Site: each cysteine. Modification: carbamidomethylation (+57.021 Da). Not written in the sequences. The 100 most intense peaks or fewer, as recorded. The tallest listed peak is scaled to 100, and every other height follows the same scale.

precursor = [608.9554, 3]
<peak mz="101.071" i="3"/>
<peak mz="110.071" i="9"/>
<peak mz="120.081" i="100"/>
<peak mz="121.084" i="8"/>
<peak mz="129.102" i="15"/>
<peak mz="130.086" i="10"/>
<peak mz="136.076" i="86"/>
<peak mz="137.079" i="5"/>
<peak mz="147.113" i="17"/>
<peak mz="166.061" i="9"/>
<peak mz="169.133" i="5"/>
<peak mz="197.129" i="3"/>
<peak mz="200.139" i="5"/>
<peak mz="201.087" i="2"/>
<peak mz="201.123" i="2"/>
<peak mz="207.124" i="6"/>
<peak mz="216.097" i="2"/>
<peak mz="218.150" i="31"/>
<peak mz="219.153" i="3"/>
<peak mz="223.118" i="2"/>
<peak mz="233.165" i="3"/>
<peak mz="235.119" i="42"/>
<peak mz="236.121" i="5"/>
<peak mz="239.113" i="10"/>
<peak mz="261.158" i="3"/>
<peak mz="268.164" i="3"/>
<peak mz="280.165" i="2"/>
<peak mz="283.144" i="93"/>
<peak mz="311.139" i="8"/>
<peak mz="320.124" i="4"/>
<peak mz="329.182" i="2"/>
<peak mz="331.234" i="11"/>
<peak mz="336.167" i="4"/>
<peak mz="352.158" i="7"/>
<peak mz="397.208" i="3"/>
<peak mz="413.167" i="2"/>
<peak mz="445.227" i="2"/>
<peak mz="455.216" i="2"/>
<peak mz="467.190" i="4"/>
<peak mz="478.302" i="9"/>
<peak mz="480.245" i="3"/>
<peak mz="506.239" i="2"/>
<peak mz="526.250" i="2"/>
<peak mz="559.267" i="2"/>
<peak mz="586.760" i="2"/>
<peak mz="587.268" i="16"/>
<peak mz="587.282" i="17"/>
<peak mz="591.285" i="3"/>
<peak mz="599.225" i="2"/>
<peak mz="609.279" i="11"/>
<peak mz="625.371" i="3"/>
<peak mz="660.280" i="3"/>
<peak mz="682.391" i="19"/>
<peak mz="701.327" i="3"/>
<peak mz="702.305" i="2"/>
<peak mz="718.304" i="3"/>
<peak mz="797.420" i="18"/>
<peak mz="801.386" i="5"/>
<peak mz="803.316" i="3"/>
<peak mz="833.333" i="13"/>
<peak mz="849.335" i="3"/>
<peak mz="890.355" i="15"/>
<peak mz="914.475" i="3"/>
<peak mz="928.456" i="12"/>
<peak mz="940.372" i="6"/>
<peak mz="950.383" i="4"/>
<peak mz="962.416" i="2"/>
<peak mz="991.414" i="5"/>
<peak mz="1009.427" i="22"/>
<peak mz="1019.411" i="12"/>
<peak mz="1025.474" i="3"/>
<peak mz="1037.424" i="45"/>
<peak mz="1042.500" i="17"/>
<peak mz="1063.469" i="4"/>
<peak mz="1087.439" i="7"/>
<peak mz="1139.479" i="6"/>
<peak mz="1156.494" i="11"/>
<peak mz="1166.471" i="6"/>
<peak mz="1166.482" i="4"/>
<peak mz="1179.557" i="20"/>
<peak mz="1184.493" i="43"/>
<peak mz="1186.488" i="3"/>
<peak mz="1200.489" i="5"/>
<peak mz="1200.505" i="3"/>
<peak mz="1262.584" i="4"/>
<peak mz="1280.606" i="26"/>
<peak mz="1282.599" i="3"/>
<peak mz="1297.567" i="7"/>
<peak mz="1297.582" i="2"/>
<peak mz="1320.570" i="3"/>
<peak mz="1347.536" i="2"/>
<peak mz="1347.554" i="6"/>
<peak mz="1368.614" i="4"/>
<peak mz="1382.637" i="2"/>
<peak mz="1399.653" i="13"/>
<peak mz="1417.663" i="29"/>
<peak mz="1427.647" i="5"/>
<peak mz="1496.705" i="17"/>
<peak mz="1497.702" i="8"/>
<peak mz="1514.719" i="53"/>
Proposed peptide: FYPHTHNMDGFFIAK - 0.99
Molecular formula: C87H117N21O21S
Bonds covered: 13 of 14
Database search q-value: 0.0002
Measured neutral mass: 1823.844 Da
Residues whose order the peaks leave open: F1-Y2
Annotated peaks: Imm-H at 110.071; Imm-F at 120.081; Imm-F 13C at 121.084; y1-H2O at 129.102; y1-NH3 at 130.086; Imm-Y at 136.076; Imm-Y 13C at 137.079; y1 at 147.113; y2-H2O at 200.139; y2-NH3 at 201.123; internal PH-CO at 207.124; y2 at 218.150; y2 13C at 219.153; internal FI-CO at 233.165; internal PH at 235.119; internal PH 13C at 236.121; internal HT at 239.113; internal FI at 261.158; a2 at 283.144; b2 at 311.139; internal DGF at 320.124; y3 at 331.234; internal PHT at 336.167; internal DGFF at 467.190; y4 at 478.302; internal PHTHN at 587.268; y5 at 625.371; y6 at 682.391; internal PHTHNM at 718.304; y7 at 797.420; y8 at 928.456; y9-NH3 at 1025.474; y9 at 1042.500; y10 at 1179.557; b10 at 1200.489; y11 at 1280.606; b11 at 1347.554; y12-H2O at 1399.653; y12 at 1417.663; y13-H2O at 1496.705; y13-H2O 13C at 1497.702; y13 at 1514.719

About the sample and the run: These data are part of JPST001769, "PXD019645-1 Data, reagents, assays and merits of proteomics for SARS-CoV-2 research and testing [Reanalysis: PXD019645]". The digest was prepared with trypsin. The data come from Orbitrap Fusion Lumos.